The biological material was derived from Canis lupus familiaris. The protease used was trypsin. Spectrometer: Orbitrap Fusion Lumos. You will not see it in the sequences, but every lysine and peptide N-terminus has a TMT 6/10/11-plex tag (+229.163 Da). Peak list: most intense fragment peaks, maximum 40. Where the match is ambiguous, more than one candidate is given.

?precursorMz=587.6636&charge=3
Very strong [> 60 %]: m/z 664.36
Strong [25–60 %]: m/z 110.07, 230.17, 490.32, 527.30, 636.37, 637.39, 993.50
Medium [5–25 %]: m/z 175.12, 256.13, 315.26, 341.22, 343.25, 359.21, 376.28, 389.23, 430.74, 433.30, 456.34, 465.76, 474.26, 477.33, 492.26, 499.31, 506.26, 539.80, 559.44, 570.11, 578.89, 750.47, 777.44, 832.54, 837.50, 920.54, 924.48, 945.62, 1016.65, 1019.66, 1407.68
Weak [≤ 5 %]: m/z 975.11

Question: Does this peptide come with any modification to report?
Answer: Yes. Modification entry: oxidation on M6.

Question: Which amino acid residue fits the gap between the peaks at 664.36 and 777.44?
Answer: The residue matching the gap of 113.08 is leucine or isoleucine (L/I), residue mass 113.08.

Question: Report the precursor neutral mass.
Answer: The calculation (m/z − 1.00728) × 3 returns 1759.969 Da.

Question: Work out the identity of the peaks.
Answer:
376.28 → y1 +K
433.30 → y2 +G
490.32 → y3 +G
637.39 → y4 +F
750.47 → y5 +L
837.50 → y6 +S
359.21 → b1 +E
527.30 → b3 +PA
664.36 → b4 +H
777.44 → b5 +L
389.23 → b5++
924.48 → b6 +M(+15.99)
506.26 → b7++ +S
920.54 → y7-CH4SO
993.50 → b7-H2O
499.31 → a3
636.37 → a4
110.07 → immonium H
230.17 → whole tag

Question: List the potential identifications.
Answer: EPAHLM(+15.99)SLFGGK
Conf.: high

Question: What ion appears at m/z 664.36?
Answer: Ion: b4. m/z: 664.36. Corresponds to the first 4 residues (EPAH), charge 1+.